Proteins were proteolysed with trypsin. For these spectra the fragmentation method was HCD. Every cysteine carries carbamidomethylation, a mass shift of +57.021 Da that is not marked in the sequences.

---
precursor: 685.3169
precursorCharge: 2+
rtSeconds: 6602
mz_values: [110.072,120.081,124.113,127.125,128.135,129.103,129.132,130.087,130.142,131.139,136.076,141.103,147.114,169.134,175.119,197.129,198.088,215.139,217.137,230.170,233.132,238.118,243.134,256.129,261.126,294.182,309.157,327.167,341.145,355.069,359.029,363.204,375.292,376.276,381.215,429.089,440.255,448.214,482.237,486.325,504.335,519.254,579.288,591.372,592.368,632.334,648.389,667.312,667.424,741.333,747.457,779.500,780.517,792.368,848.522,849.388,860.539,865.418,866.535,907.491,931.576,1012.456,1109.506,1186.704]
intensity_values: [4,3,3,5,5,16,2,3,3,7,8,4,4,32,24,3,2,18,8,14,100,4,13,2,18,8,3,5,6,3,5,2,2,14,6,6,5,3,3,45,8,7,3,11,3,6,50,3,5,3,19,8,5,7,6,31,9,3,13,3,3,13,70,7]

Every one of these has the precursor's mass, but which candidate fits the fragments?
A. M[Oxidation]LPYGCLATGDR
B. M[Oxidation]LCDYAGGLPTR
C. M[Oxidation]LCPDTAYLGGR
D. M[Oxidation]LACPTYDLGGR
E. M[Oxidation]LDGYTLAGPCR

It is A, M[Oxidation]LPYGCLATGDR. b and y ions matched: 9 for A, 3 for B, 3 for C, 3 for D and 3 for E.

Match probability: 0.99
Ion assignments: immonium Y at 136.076, y1 at 175.119, b2-CH4SO at 197.129, a2 at 233.132, b2 at 261.126, b3-CH4SO at 294.182, y4 at 448.214, y5 at 519.254, y6 at 632.334, y7 at 792.368, y8 at 849.388, y9 at 1012.456, y10 at 1109.506